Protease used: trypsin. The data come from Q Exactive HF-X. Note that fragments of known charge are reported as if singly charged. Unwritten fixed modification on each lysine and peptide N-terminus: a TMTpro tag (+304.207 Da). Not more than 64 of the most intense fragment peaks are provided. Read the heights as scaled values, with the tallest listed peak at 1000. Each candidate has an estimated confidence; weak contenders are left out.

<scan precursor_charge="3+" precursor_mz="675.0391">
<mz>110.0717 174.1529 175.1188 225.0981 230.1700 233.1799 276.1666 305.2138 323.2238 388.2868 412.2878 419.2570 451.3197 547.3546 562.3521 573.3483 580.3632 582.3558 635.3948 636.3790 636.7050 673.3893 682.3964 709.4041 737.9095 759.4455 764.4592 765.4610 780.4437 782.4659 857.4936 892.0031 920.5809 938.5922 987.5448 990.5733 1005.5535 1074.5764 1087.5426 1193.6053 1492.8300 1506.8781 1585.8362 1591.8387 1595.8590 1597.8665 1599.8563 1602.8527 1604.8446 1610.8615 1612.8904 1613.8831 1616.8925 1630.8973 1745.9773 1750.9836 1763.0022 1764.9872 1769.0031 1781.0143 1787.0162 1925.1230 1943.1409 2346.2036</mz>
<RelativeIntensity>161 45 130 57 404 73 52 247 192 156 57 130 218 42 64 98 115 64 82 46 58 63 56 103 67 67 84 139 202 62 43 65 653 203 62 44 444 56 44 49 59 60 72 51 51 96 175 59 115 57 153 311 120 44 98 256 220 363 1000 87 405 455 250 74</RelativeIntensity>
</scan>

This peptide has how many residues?
9 residues long.

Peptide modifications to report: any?
Yes. To report: phosphorylation on S3.

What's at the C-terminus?
K, that is, lysine.

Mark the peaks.
intact tag at 305.2138 | b1 at 419.2570 | y1 at 451.3197 | y2-H2O at 562.3521 | b5-H3PO4²⁺ at 573.3483 | y2 at 580.3632 | b7-H3PO4²⁺ at 673.3893 | y3 at 709.4041 | b8-H3PO4²⁺ at 737.9095 | y4 at 780.4437 | b3-H3PO4 at 920.5809 | y6-H2O at 987.5448 | y6 at 1005.5535 | y7-H3PO4 at 1074.5764 | y8-H3PO4 at 1506.8781 | y8 at 1604.8446

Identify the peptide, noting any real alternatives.
NKS(+79.97)PQAEEK
Certainty: almost certain, 99%
Other contenders: nothing close

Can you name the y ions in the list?
y1, y2, y3, y4, y6 and y8.

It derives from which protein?
DnaJ homolog subfamily B member 4 (DNAJB4, Q9UDY4), residues 36 to 44.

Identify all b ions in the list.
b1.

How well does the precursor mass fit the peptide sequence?
m/z (calc) = 675.0396; error = -0.7 ppm.